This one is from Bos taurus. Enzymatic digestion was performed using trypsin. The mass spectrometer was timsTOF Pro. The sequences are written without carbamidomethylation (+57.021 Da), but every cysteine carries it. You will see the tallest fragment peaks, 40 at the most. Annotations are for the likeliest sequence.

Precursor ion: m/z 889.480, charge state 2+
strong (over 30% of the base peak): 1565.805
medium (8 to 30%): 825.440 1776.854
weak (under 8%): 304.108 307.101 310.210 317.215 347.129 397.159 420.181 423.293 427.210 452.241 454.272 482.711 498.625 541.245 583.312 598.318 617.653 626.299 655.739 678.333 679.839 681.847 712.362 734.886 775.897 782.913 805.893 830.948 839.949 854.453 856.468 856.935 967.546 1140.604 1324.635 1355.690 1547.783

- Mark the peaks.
  317.22 is y3 +LGK, 454.27 is y4 +H, 583.31 is y5 +E, 712.36 is y6 +E, 825.44 is y7 +I, 678.33 is y12^2, 734.89 is y13^2 +L, 1565.81 is y14 +P, 839.95 is y15^2 +I, 310.21 is b3 +VIP, 423.29 is b4 +L, 854.45 is b8, 1547.78 is y14-H2O, 830.95 is y15-H2O^2

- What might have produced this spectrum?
  VIPLTDNTVIEEHLGK
Match confidence: 0.99

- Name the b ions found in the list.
  b3, b4 and b8.

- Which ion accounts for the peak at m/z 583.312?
  For m/z 583.312, the assignment is y5: the last 5 residues (EHLGK), charge 1+.

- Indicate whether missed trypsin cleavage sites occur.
  No, none.

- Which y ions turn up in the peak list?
  y3, y4, y5, y6, y7, y12, y13, y14 and y15.